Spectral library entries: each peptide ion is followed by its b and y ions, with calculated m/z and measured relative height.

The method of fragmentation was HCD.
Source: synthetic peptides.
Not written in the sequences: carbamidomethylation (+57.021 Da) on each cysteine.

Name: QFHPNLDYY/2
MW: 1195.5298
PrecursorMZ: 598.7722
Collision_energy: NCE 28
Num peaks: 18
182.081 100 y1
276.134 1 b2
312.648 1 b5^2+
345.145 47 y2
369.190 2 b6^2+
413.193 37 b3
426.704 21 b7^2+
460.171 1 y3
508.235 3 b8^2+
510.246 1 b4
573.255 1 y4
624.289 4 b5
737.373 7 b6
784.351 2 y6
852.400 59 b7
921.410 1 y7
1015.463 31 b8
1068.479 1 y8

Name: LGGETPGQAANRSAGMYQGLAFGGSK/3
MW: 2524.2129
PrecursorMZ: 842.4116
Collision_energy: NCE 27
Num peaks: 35
147.113 2 y1
171.113 6 b2
228.134 9 b3
234.145 1 y2
291.166 2 y3
348.188 8 y4
357.177 10 b4
458.225 12 b5
495.256 7 y5
514.264 2 y10^2+
555.277 1 b6
566.293 7 y6
612.299 2 b7
655.826 2 b14^2+
679.377 1 y7
684.337 4 b15^2+
736.399 11 y8
740.357 2 b8
749.857 1 b16^2+
765.380 1 y15^2+
822.402 5 y16^2+
831.389 3 b17^2+
857.920 8 y17^2+
864.457 5 y9
893.439 14 y18^2+
923.929 1 b19^2+
957.468 4 y19^2+
985.979 10 y20^2+
1027.521 5 y10
1034.505 100 y21^2+
1085.029 14 y22^2+
1149.550 2 y23^2+
1178.061 3 y24^2+
1206.572 8 y25^2+
1215.583 3 y12

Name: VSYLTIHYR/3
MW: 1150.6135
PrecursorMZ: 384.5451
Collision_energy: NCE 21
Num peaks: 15
175.119 2 y1
187.108 12 b2
238.124 2 y3^2+
294.666 1 y4^2+
338.182 5 y2
345.190 10 y5^2+
350.171 1 b3
401.732 22 y6^2+
475.241 16 y3
483.264 48 y7^2+
526.780 100 y8^2+
588.325 11 y4
689.373 33 y5
802.457 14 y6
965.520 1 y7

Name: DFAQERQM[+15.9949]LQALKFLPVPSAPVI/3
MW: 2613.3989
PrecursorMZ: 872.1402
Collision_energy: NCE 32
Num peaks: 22
132.102 3 y1
231.170 17 y2
263.103 4 b2
328.223 100 y3
334.140 2 b3
399.260 9 y4
511.722 2 b8^2+
568.264 2 b9^2+
583.345 20 y6
584.360 4 y11^2+
632.293 6 b10^2+
667.812 11 b11^2+
747.342 4 b6
779.466 2 y8
861.935 10 b14^2+
918.477 13 b15^2+
1016.538 9 b17^2+
1135.520 6 b9
1144.099 6 b20^2+
1263.579 6 b10
1334.616 3 b11
1447.700 8 b12